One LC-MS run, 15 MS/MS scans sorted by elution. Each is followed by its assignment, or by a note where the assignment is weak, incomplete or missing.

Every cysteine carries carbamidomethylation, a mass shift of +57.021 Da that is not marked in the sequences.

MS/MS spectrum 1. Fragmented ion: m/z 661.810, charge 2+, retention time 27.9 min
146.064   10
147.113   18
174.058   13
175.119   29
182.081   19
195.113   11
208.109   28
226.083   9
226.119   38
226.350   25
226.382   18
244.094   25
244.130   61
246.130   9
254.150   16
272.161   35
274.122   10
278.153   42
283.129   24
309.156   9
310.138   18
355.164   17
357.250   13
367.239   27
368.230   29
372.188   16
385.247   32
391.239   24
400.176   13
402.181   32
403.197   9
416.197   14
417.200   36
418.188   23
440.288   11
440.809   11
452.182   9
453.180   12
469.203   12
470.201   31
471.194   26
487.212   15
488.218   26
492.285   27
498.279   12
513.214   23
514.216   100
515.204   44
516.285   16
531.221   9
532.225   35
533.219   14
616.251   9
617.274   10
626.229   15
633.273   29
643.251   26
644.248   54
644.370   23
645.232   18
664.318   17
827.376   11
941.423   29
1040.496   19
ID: HVGNQQYNVTY (0.75)
Assigned peaks:
y1	182.081
y2	283.129
b6	664.318
b7	827.376
b8	941.423
b9	1040.496

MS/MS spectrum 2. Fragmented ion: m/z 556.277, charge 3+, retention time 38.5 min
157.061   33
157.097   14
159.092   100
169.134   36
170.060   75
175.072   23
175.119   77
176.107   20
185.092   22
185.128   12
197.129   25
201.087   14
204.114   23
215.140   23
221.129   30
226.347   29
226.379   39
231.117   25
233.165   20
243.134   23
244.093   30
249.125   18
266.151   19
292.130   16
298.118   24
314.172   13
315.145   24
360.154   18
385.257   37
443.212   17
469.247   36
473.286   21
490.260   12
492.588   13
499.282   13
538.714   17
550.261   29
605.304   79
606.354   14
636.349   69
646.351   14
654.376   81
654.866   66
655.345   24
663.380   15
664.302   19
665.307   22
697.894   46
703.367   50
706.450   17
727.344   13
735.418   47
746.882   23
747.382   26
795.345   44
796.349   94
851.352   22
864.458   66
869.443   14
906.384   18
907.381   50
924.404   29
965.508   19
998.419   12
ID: SSSPVTELASRS[Phospho]PIR (0.80) / SSSPVTELAS[Phospho]RSPIR (0.10)
Assigned peaks (top candidate):
y1	175.119
y3	385.257
y8^2	490.260
y10^2	605.304
y12^2	703.367
y12^3	469.247
y13^2	746.882
b2	175.072
y12-98^2	654.376
y13-98^2	697.894
b2-18	157.061
b3-18	244.093
int. ELA	314.172
y13^2+i	747.382

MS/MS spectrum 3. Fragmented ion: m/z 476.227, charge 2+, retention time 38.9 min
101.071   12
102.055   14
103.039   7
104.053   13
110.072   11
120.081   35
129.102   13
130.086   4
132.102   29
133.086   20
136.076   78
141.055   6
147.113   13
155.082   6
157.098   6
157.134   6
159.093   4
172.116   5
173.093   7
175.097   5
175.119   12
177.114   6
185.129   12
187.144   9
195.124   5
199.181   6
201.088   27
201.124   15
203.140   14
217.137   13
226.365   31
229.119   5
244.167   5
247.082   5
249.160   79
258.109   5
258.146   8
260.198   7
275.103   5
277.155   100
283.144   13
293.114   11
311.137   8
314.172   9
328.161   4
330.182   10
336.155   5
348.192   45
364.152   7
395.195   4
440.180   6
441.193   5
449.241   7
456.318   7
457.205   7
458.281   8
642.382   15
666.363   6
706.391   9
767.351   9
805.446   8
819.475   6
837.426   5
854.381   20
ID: QAQEYEAL (0.65)
Assigned peaks:
y1	132.102
y2	203.140
b3	328.161
b4	457.205
y2-18	185.129
y3-18	314.172
b3-17	311.137
b4-17	440.180
a1	101.071
imm. E	102.055
imm. Y	136.076

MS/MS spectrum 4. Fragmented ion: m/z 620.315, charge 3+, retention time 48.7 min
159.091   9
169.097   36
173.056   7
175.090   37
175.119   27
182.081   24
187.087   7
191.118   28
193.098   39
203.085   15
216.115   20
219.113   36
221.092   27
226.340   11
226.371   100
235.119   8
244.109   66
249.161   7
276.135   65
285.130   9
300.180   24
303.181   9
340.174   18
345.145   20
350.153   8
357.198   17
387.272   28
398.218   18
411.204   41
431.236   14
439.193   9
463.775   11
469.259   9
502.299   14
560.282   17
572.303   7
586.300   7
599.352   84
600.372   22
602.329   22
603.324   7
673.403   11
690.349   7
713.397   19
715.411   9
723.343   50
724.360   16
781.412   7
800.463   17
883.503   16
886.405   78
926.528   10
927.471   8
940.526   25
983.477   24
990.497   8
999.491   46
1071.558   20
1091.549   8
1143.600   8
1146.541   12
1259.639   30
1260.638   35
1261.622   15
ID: MAFIHPATGGYNPDLVR (0.99)
Assigned peaks:
y1	175.119
y3	387.272
y4	502.299
y5	599.352
y5^2	300.180
y6	713.397
y6^2	357.198
y9	990.497
y10	1091.549
y12	1259.639
b2	203.085
b3	350.153
b10	983.477
b11	1146.541
b6-18^2	340.174
a2	175.090
int. FIH	398.218
int. AFIH	469.259
y12+i	1260.638

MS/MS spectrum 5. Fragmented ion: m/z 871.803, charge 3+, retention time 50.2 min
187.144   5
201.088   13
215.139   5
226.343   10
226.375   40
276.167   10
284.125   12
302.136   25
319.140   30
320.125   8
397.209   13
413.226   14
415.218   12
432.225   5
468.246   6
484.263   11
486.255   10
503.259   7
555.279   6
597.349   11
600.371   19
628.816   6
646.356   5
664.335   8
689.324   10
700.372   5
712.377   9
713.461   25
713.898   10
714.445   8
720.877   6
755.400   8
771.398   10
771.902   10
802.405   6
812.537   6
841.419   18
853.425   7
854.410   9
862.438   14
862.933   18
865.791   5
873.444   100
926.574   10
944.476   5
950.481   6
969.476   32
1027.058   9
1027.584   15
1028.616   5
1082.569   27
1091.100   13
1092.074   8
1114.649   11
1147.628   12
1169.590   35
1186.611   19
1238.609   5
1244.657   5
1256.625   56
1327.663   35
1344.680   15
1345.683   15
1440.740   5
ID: GALQQGEAFQRALESELQQLR[Methyl]AR (0.10) / GALQQGEAFQR[Methyl]ALESELQQLRAR (0.10) / GALQQGEAFQRALESE[Methyl]LQQLRAR (0.05) / GALQQGE[Methyl]AFQRALESELQQLRAR (0.05)
Assigned peaks (top candidate):
y8	1027.584
y9	1114.649
b6	555.279
b11	1186.611
b11-17	1169.590
p-18^3	865.791

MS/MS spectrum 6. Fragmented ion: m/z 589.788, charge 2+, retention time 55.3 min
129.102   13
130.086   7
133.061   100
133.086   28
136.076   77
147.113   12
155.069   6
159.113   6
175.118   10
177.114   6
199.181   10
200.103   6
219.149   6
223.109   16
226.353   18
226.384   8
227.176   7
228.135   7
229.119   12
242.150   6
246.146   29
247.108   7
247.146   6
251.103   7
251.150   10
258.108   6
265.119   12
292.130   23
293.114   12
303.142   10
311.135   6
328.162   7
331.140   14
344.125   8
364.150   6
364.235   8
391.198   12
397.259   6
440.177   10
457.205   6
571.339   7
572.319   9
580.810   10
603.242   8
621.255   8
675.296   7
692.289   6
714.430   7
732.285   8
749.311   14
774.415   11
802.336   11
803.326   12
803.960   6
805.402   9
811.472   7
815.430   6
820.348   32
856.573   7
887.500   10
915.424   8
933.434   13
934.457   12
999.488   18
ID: QAQEYEALLN (0.99)
Assigned peaks:
y1	133.061
y2	246.146
b2	200.103
b3	328.162
b4	457.205
b6	749.311
b7	820.348
b8	933.434
y2-18	228.135
y2-17	229.119
b3-17	311.135
b4-17	440.177
b5-17	603.242
b6-17	732.285
b7-18	802.336
b7-17	803.326
b8-18	915.424
int. LL-28	199.181
int. LL	227.176
int. QE	258.108
int. EY-28	265.119
int. EY	293.114
int. YEA	364.150
imm. Y	136.076

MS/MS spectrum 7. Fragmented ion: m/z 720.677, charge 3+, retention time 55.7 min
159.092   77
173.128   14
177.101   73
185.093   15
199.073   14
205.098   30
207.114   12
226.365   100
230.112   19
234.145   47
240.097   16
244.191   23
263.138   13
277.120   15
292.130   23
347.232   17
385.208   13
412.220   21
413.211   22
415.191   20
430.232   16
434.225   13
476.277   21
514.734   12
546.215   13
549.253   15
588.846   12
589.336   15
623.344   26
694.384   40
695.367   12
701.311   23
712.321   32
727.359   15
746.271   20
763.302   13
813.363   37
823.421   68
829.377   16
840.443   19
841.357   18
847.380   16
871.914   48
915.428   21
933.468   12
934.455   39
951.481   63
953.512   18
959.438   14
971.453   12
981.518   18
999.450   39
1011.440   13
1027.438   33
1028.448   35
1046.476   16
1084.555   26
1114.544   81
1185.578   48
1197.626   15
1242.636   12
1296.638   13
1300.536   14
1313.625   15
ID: QTTVSN[Deamidated]SQQAYQEAFEISK (0.70) / QTTVSNSQ[Deamidated]QAYQEAFEISK (0.15)
Assigned peaks (top candidate):
y2	234.145
y3	347.232
y4	476.277
y5	623.344
y6	694.384
y7	823.421
y7^2	412.220
y8	951.481
y9	1114.544
y10	1185.578
y11	1313.625
y16^2	915.428
b2	230.112
b4	430.232
b8	847.380
b10	1046.476
y8-18	933.468
y8-17	934.455
y9-17^2	549.253
y14-18^2	813.363
b7-18	701.311
b8-18	829.377
b10-18	1028.448
int. FE	277.120
int. YQ	292.130

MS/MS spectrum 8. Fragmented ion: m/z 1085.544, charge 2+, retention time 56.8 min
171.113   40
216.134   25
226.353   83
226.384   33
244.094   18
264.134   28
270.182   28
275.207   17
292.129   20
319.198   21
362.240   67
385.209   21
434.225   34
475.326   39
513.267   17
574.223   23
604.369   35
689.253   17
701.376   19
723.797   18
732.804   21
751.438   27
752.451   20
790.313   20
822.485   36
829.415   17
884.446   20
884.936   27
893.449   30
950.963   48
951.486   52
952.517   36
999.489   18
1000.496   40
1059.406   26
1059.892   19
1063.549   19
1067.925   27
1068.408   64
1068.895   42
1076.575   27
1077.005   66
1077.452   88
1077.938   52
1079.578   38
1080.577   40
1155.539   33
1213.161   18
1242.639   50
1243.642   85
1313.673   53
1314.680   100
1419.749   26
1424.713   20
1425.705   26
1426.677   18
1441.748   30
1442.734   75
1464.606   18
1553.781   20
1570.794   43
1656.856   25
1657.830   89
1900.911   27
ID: GIVDQSQQAYQ[Deamidated]EAFEISKK (0.30)
Assigned peaks:
y2	275.207
y3	362.240
y4	475.326
y5	604.369
y6	751.438
y7	822.485
y9	1080.577
y10	1243.642
y11	1314.680
y12	1442.734
y13	1570.794
y14	1657.830
y14^2	829.415
y15^2	893.449
y16	1900.911
y16^2	950.963
y17^2	1000.496
b2	171.113
b3	270.182
b4	385.209
b5	513.267
y9-17	1063.549
y12-18	1424.713
y12-17	1425.705
y13-17	1553.781
y15-18^2	884.446
y15-17^2	884.936
p-17^2	1077.005
int. SK	216.134
int. DQ	244.094

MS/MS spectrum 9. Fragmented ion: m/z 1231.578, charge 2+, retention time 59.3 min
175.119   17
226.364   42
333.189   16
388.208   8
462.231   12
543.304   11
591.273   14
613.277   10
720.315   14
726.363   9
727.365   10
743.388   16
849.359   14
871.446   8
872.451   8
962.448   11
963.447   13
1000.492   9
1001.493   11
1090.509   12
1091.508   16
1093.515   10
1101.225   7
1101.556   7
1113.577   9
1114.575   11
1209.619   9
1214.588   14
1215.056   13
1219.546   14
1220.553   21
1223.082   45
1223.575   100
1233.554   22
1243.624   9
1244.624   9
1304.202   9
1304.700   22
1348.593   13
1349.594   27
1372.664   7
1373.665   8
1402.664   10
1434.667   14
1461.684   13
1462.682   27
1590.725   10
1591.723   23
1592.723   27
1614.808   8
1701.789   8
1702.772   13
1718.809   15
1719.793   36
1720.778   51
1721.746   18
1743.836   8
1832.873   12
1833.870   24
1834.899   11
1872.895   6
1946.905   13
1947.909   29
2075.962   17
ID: KMQQNIQELEEQLEEEESAR picked at isotope +1 (0.90)
Assigned peaks:
y1	175.119
y3	333.189
y4	462.231
y5	591.273
y6	720.315
y7	849.359
y8	962.448
y9	1090.509
y10	1219.546
y11	1348.593
y12	1461.684
y13	1590.725
b3	388.208
b6	743.388
b7	871.446
b8	1000.492
b9	1113.577
b5-17	613.277
b6-17	726.363
b6-17+i	727.365
b7+i	872.451
y8+i	963.447
b8+i	1001.493
y9+i	1091.508
b9+i	1114.575
y10+i	1220.553
y11+i	1349.594
y12+i	1462.682
y13+i	1591.723
y13+2i	1592.723

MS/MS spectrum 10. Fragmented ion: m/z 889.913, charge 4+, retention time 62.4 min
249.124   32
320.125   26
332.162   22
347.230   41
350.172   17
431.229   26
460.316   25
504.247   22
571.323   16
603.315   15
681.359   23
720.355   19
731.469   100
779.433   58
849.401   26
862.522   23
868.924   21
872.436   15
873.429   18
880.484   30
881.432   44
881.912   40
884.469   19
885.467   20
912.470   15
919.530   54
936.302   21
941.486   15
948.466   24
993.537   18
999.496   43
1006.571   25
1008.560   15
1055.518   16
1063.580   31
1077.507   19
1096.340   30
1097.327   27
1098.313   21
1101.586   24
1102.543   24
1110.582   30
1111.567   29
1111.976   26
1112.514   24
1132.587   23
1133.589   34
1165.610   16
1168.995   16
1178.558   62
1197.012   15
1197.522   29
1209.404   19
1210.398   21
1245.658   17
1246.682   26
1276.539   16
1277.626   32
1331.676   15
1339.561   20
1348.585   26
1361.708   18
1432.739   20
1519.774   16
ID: KECEN[Deamidated]CDCLQGFQLTHSLGGGTGSGMGTLLISK (0.30) / KECENCDCLQGFQ[Deamidated]LTHSLGGGTGSGMGTLLISK (0.25) / KECENCDCLQGFQLTHSLGGGTGSGMGTLLISK picked at isotope +1 (0.10) / KECENCDCLQ[Deamidated]GFQLTHSLGGGTGSGMGTLLISK (0.10)
Assigned peaks (top candidate):
y3	347.230
y4	460.316
y7	731.469
y8	862.522
y9	919.530
y10	1006.571
y11	1063.580
y27^3	912.470
b8	1097.327
b9	1210.398
b21^2	1197.012
y23-17^2	1101.586
y24-17^2	1165.610
b25-17^2	1339.561
b21^2+i	1197.522

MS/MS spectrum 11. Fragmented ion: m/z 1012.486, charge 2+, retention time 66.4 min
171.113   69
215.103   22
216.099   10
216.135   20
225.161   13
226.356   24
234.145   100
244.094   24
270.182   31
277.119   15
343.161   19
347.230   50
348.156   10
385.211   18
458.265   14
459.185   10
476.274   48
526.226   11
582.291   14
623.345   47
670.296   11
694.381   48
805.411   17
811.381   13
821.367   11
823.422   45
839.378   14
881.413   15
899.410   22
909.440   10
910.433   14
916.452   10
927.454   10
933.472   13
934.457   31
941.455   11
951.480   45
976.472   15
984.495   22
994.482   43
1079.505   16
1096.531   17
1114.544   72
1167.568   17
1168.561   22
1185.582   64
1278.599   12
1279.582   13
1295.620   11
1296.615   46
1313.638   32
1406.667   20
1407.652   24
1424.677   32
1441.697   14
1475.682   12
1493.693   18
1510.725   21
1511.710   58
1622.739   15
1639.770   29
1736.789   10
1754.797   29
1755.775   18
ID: not identified

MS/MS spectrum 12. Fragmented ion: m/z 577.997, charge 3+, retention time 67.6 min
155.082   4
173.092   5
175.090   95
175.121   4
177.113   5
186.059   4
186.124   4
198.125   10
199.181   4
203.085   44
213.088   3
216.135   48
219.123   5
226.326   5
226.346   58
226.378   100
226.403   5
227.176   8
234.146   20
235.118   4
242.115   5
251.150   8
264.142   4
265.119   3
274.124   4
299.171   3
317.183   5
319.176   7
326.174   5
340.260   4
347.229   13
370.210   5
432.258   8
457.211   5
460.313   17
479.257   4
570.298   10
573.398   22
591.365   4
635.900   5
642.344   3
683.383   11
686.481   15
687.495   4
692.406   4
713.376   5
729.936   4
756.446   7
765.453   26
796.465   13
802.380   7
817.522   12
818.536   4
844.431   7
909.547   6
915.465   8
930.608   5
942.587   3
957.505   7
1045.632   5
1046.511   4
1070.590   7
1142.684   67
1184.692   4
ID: AMATSKPDIMIILLSK (0.99)
Assigned peaks:
y2	234.146
y3	347.229
y4	460.313
y5	573.398
y6	686.481
y7	817.522
y8	930.608
y9	1045.632
y10	1142.684
y11^2	635.900
y13^2	729.936
y14^2	765.453
b2	203.085
b3	274.124
b8	802.380
b9	915.465
b10	1046.511
y2-18	216.135
y14-18^2	756.446
a2	175.090
int. AT-18	155.082
int. AT	173.092
int. II-28	199.181
int. PD	213.088
int. II	227.176
int. TSK-18	299.171
int. TSK	317.183
int. PDI	326.174
int. IIL	340.260
int. PDIM	457.211
int. PDIMI	570.298
int. PDIMII	683.383

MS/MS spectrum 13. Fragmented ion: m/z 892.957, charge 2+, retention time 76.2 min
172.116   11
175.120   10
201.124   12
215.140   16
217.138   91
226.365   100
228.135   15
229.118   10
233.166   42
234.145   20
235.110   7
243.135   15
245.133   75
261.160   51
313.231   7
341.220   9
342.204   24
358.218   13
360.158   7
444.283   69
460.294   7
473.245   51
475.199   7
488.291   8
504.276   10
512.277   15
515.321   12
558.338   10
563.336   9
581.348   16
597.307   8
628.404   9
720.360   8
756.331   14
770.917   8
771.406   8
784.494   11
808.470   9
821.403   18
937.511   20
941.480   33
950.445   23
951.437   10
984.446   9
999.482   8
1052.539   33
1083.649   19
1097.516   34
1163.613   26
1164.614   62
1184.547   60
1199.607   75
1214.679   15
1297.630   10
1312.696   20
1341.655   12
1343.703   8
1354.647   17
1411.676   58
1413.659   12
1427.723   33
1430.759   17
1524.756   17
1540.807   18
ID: unassigned

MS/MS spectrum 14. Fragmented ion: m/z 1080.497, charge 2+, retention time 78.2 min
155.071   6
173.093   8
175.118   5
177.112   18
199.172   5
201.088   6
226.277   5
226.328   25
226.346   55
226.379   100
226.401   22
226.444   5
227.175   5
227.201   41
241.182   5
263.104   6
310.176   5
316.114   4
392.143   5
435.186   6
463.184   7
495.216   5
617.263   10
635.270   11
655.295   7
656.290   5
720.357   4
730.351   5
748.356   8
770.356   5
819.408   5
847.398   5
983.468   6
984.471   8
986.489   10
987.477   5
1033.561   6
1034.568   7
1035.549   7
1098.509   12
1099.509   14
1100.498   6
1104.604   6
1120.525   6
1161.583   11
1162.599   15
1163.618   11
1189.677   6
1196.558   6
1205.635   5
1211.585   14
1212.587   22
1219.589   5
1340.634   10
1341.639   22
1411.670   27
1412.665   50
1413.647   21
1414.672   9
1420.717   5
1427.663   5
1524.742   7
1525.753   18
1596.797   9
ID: TAFDEAIAELDTLNEESYK picked at isotope +1 (0.75) / TAFDEAIAELDTLS[Formyl]EESYK (0.10) / TAFDEAIAELDT[Formyl]LSEESYK (0.05)
Assigned peaks (top candidate):
y2	310.176
y5	655.295
y8	983.468
y9	1098.509
y10	1211.585
y11	1340.634
y12	1411.670
y13	1524.742
b2	173.093
b4	435.186
b6	635.270
b7	748.356
b8	819.408
b6-18	617.263
b7-18	730.351
a7	720.357
y8+i	984.471
y9+i	1099.509
y10+i	1212.587
y11+i	1341.639
y12+i	1412.665
y13+i	1525.753

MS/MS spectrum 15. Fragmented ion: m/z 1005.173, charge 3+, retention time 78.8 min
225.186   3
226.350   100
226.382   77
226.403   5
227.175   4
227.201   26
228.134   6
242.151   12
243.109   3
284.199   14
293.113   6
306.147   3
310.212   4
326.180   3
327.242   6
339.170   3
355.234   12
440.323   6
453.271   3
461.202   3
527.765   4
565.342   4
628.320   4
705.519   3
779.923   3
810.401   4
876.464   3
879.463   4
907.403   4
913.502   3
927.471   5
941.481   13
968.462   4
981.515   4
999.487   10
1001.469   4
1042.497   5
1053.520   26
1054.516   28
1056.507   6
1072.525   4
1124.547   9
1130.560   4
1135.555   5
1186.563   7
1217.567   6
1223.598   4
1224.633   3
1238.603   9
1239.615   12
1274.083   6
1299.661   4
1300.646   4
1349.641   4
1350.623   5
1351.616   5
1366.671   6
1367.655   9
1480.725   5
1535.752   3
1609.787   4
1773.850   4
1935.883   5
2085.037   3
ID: LGLALNYSVFYYEIQ[Deamidated]NAPEQACHLAK (0.70) / LGLALNYSVFYYEIQN[Deamidated]APEQACHLAK (0.15)
Assigned peaks (top candidate):
y5	628.320
y9	1053.520
y10	1124.547
y11	1238.603
y12	1367.655
y13	1480.725
y14	1609.787
y16	1935.883
y16^2	968.462
b3	284.199
b4	355.234
y5-17^2	306.147
y7-17	810.401
y12-18	1349.641
y12-17	1350.623
b6-17	565.342
b9-18	913.502
b11-17	1224.633
a4	327.242
p-17^3	999.487
int. GLA	242.151
y9+i	1054.516
y11+i	1239.615
y12-17+i	1351.616

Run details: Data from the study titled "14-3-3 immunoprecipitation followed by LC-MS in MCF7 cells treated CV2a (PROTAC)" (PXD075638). Taxon: Homo sapiens. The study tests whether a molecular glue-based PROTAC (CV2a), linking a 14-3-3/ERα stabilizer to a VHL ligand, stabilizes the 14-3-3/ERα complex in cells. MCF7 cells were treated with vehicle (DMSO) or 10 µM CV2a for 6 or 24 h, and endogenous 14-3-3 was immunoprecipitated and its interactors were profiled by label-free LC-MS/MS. Recorded for this sample: strain: MCF7; material: cells; extract: pan-14-3-3 immunoprecipitation. Digest: trypsin. Measured on Orbitrap Exploris 480 (HCD).